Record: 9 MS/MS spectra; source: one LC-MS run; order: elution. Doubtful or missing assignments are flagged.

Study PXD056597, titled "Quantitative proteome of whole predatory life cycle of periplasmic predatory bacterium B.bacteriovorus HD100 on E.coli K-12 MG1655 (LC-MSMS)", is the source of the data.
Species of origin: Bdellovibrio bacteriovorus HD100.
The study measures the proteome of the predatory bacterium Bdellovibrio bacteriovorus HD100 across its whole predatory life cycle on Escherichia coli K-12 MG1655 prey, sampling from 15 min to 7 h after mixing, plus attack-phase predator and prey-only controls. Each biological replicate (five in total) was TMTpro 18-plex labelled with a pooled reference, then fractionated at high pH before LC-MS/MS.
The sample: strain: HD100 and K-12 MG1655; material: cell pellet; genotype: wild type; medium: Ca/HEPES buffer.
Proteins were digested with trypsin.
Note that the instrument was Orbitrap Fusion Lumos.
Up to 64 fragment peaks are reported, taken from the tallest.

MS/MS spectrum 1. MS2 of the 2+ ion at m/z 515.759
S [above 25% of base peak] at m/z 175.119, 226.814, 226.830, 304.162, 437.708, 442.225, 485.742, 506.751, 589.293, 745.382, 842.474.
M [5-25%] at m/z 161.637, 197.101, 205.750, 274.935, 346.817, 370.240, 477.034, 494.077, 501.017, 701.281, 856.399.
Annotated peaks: no ion series assigned
Proposed peptide: no reliable match

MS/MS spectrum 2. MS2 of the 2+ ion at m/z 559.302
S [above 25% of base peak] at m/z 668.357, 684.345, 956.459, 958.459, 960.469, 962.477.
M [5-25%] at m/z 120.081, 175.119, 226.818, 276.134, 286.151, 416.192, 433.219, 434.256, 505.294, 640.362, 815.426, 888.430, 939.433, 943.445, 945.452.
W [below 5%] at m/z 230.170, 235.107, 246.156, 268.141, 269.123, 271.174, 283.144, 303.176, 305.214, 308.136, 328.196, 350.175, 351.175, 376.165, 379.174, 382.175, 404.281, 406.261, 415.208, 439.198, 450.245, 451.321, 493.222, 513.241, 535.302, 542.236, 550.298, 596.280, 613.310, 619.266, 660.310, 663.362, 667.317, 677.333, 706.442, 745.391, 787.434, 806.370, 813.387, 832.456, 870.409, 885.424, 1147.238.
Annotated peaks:
y1: 175.12
y2: 246.16
y3: 303.18
y4: 450.25
b3: 668.36
b4: 815.43
y3-NH3: 286.15
y4-NH3: 433.22
a3: 640.36
a4: 787.43
prec-H2O++: 550.30
int(FGA): 276.13
imm. F: 120.08
whole tag: 305.21
Proposed peptide: (tmtpro)-DTFFGAR (unlikely)

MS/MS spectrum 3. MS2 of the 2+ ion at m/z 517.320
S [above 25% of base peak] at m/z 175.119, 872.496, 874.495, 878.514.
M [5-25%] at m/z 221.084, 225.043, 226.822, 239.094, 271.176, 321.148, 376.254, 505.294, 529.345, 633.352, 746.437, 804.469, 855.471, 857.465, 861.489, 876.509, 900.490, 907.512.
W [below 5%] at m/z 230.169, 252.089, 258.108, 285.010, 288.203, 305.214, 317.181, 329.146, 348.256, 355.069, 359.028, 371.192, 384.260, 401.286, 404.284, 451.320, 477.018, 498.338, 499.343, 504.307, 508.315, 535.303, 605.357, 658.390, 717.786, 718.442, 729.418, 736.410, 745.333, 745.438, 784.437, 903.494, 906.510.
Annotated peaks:
y1: 175.12
y2: 288.20
y3: 401.29
y6: 658.39
b1: 376.25
b3: 504.31
b4: 633.35
b5: 746.44
y2-NH3: 271.18
y3-NH3: 384.26
a1: 348.26
a4: 605.36
a5: 718.44
prec-H2O++: 508.32
whole tag: 305.21
Proposed peptide: (tmtpro)-AAGEIIR (possible)

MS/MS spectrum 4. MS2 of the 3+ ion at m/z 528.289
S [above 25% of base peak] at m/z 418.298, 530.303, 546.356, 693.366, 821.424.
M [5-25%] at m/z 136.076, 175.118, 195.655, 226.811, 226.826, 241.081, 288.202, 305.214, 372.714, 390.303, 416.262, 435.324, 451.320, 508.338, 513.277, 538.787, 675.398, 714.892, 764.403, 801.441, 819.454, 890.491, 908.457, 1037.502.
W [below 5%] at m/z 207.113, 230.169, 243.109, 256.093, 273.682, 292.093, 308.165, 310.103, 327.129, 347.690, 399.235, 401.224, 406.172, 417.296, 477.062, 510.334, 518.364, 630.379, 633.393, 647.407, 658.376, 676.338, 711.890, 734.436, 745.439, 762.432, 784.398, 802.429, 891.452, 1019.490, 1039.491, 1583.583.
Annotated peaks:
y1: 175.12
y2: 288.20
y3: 416.26
y4: 530.30
y5: 693.37
y6: 764.40
y7: 821.42
y8: 908.46
y9: 1037.50
b1: 418.30
b2: 546.36
b3: 675.40
b4: 762.43
b5: 819.45
b6: 890.49
y3-NH3: 399.24
y4-NH3: 513.28
y5-NH3: 676.34
y9-H2O: 1019.49
b3-NH3: 658.38
b5-H2O: 801.44
b5-NH3: 802.43
a1: 390.30
a2: 518.36
a3: 647.41
a4: 734.44
int(NQ): 243.11
int(YNQ): 406.17
imm. Y: 136.08
whole tag: 305.21
Proposed peptide: (tmtpro)-IQESGAYNQLR (confident)

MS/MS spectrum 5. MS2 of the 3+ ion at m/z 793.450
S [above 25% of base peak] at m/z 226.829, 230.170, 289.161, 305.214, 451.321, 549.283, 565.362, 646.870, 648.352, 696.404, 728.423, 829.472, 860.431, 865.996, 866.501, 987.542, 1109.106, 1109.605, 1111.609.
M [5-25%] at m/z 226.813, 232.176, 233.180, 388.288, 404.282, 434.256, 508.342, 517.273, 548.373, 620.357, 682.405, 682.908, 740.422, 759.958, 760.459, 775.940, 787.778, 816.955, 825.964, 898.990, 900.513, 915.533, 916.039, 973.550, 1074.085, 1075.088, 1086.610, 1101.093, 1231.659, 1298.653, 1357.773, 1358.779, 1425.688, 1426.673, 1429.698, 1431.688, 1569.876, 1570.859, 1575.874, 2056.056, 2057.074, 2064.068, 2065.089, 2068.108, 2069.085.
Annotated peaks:
y1: 451.32
y2: 508.34
y3: 565.36
y4: 728.42
y5: 829.47
y6: 900.51
y7: 987.54
y8: 1086.61
y9++: 759.96
y11++: 866.00
y12++: 915.53
b1: 434.26
b2: 549.28
b3: 648.35
b5: 860.43
b6++: 646.87
b7++: 696.40
b10++: 825.96
b10-H2O++: 816.96
a3: 620.36
prec-NH3+++: 787.78
whole tag: 305.21
y9++ M+1: 760.46
y11++ M+1: 866.50
y12++ M+1: 916.04
Proposed peptide: (tmtpro)-EDVPDK(tmtpro)VSATYGGK(tmtpro) (confident)

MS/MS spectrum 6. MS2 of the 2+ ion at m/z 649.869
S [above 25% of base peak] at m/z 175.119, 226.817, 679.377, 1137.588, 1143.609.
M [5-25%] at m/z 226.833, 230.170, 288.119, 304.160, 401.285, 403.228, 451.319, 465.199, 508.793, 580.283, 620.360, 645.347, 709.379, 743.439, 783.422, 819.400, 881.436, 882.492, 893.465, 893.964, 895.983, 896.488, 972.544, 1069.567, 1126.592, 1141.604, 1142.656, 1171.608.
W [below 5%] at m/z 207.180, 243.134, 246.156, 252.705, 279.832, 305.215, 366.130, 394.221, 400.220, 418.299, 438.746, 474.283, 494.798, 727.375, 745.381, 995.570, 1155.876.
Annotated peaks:
y1: 175.12
y2: 304.16
y5: 679.38
y7: 881.44
b1: 418.30
b3: 620.36
b4: 783.42
b5: 882.49
b6: 995.57
y3-NH3: 400.22
int(SDY): 366.13
int(SDYV): 465.20
whole tag: 305.22
Proposed peptide: (tmtpro)-ISDYVIER (probable)

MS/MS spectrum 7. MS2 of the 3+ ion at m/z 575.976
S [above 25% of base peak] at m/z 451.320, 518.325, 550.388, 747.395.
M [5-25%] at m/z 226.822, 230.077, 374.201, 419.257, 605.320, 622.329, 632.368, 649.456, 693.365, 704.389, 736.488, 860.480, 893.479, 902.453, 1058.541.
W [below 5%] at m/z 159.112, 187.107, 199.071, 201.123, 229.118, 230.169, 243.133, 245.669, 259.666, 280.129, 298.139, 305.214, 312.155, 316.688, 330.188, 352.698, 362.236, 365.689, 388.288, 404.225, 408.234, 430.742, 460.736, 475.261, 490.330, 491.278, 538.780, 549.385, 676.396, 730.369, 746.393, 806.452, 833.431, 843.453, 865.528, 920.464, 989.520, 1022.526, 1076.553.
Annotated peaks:
y4: 404.23
y5: 475.26
y6: 622.33
y7: 693.37
y8: 806.45
y9: 893.48
y10: 1022.53
b2: 491.28
b3: 605.32
b4: 704.39
b5: 833.43
b6: 920.46
b6-H2O: 902.45
a4: 676.40
whole tag: 305.21
Proposed peptide: (tmtpro)-DANVESLAFATGAR (probable)
Likely co-fragmented peptide: (tmtpro)-GGVNDLESVVK(tmtpro) (3+), giving b2 419.26, y1 451.32, b3 518.33, y2 550.39, b4 632.37, y3 649.46, y4 736.49, b5 747.40, b6 860.48, y5 865.53, b7 989.52, b8 1076.55

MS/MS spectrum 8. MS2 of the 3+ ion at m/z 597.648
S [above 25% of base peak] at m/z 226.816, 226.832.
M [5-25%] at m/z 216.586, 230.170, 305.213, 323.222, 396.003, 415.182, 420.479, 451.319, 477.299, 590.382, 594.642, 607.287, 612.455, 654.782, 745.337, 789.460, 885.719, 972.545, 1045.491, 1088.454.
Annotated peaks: no ion series assigned
Proposed peptide: no peptide assigned

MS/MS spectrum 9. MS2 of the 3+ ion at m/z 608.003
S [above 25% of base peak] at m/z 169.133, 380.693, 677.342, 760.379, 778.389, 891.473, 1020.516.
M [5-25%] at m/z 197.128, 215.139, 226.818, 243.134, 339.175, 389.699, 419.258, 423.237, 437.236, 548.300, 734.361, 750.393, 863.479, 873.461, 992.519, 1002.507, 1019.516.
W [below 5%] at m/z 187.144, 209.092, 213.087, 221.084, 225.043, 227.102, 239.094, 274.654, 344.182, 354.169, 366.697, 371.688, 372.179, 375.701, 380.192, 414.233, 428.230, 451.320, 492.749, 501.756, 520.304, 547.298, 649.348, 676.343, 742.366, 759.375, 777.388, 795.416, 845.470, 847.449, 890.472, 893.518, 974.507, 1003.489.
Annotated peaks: no ion series assigned
Proposed peptide: no reliable match